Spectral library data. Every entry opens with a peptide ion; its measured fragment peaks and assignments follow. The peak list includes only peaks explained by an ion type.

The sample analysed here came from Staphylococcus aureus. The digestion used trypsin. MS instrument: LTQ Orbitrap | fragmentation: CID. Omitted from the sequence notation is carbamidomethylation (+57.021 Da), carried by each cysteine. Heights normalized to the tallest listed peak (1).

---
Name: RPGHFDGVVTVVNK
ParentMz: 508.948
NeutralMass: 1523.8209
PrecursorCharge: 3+
mz_values: [355.673, 360.225, 384.184, 424.712, 433.718, 448.242, 459.294, 483.252, 502.945, 524.771, 533.777, 560.341, 574.304, 632.846, 659.409, 815.501, 866.426, 930.522]
intensity_values: [0.52, 0.15, 0.31, 0.14, 1.00, 0.35, 0.16, 0.58, 0.53, 0.17, 0.20, 0.85, 0.24, 0.14, 0.95, 0.34, 0.28, 0.14]
ann: ["b6 2+", "y3", "b7 2+", "b8-H2O 2+", "b8 2+", "b4", "y4", "b9 2+", "prec-H2O 3+", "b10-H2O 2+", "b10 2+", "y5", "b11-H2O 2+", "b12 2+", "y6", "y8", "b8", "y9"]
Chance of being right: 0.99

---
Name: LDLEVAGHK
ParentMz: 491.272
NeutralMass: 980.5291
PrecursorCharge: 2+
mz_values: [229.118, 341.194, 342.203, 377.217, 412.230, 434.730, 471.245, 482.266, 511.299, 640.343, 753.426, 835.434, 868.454]
intensity_values: [0.23, 0.12, 0.15, 1.00, 0.38, 0.32, 0.15, 0.48, 0.47, 0.49, 0.80, 0.12, 0.12]
ann: ["b2", "y3", "b3", "y7 2+", "y4", "y8 2+", "b4", "prec-H2O 2+", "y5", "y6", "y7", "b8", "y8"]
Chance of being right: 0.99

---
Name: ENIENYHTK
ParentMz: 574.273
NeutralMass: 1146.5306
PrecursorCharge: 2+
mz_values: [227.066, 244.092, 248.160, 339.166, 385.220, 548.284, 565.267, 662.325, 791.367, 882.371, 900.390, 904.450]
intensity_values: [0.01, 0.02, 0.02, 0.02, 0.02, 0.03, 1.00, 0.05, 0.07, 0.02, 0.02, 0.03]
ann: ["b2-NH3", "b2", "y2", "b3-H2O", "y3", "y4", "prec-H2O 2+", "y5", "y6", "b7-H2O", "b7", "y7"]
Chance of being right: 0.99